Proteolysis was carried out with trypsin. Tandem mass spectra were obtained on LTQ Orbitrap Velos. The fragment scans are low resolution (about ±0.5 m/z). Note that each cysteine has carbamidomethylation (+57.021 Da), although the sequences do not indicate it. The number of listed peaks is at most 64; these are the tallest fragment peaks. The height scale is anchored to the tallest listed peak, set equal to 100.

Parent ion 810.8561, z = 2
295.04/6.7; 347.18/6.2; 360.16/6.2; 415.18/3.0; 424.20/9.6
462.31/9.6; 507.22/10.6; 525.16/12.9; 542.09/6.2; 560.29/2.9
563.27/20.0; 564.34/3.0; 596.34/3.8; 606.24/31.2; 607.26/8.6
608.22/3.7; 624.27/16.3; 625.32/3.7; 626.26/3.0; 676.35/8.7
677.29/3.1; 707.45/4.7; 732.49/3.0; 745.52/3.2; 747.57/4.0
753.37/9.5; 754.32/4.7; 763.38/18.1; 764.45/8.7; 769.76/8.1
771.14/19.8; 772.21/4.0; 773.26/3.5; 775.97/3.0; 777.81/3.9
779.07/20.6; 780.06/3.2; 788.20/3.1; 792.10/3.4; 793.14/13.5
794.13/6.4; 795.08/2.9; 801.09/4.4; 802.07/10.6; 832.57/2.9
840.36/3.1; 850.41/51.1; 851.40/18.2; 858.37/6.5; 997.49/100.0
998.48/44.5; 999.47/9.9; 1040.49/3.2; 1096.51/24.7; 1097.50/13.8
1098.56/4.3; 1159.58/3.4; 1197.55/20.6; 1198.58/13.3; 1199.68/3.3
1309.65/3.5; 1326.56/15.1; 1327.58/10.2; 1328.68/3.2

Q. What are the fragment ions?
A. {"997.49": "y9", "850.41": "y8", "998.48": "y9 isotope", "606.24": "b5-H2O", "1096.51": "y10", "1197.55": "y11", "563.27": "y5", "851.40": "y8 isotope", "763.38": "y7", "624.27": "b5", "1326.56": "y12", "1097.50": "y10 isotope", "1198.58": "y11 isotope", "525.16": "b4", "507.22": "b4-H2O", "802.07": "precursor-H2O^2", "424.20": "b3", "462.31": "y4", "753.37": "b6-H2O", "676.35": "y6", "764.45": "y7 isotope", "607.26": "b5-H2O isotope", "295.04": "b2", "858.37": "b7", "347.18": "y3", "596.34": "a5", "625.32": "b5 isotope", "1309.65": "y12-NH3", "1159.58": "b10", "1040.49": "b9-H2O", "677.29": "y6 isotope", "840.36": "b7-H2O", "564.34": "y5 isotope"}

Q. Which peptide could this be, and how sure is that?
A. M[Oxidation]M[Oxidation]ETVFSSLTDAEK
Match confidence: 99%

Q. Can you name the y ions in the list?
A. y3, y4, y5, y6, y7, y8, y9, y10, y11 and y12.

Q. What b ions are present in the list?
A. b2, b3, b4, b5, b7 and b10.

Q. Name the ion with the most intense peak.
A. Assignment for m/z 997.49: y9, i.e. the last 9 residues (FSSLTDAEK), charge 1+.